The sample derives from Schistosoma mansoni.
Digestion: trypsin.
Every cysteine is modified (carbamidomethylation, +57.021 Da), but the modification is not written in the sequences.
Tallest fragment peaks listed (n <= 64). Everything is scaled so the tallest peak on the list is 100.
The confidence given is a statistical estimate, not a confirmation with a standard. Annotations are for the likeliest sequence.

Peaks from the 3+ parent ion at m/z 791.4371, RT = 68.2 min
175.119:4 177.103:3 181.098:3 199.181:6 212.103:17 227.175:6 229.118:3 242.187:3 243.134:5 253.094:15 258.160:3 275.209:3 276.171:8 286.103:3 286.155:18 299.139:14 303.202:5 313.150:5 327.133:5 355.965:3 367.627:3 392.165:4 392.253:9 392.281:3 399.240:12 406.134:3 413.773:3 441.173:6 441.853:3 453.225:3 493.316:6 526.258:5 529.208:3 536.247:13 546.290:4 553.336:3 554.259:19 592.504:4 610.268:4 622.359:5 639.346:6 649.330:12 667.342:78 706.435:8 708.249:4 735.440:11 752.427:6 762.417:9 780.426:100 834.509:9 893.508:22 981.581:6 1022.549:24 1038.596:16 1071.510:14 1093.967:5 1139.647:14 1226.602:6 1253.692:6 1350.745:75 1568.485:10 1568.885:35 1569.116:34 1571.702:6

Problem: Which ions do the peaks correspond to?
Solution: y2 (275.209) | y4 (493.316) | y5 (622.359) | y6 (735.440) | y7 (834.509) | y8 (981.581) | y9 (1038.596) | y10 (1139.647) | y11 (1253.692) | y12 (1350.745) | b2 (253.094) | b4 (441.173) | b5 (554.259) | b6 (667.342) | b7 (780.426) | b8 (893.508) | b9 (1022.549) | b5-H2O (536.247) | b6-H2O (649.330) | b7-H2O (762.417) | a6 (639.346) | a7 (752.427) | internal IL-CO (199.181) | internal PN (212.103) | internal IL (227.175) | internal IE (243.134) | internal FK (276.171) | internal PNT (313.150)

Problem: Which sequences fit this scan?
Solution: HDSTILLIEPNTGFVLEAFKK (firm)

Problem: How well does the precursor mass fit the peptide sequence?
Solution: Taking 791.4335 as the calculated m/z, the error equals +4.5 ppm.

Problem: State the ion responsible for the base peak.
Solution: At m/z 780.426 the ion is b7, which denotes the first 7 residues (HDSTILL), charge 1+.

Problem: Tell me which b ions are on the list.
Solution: b2, b4, b5, b6, b7, b8 and b9.

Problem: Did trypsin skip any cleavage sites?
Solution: 1 found, after K20.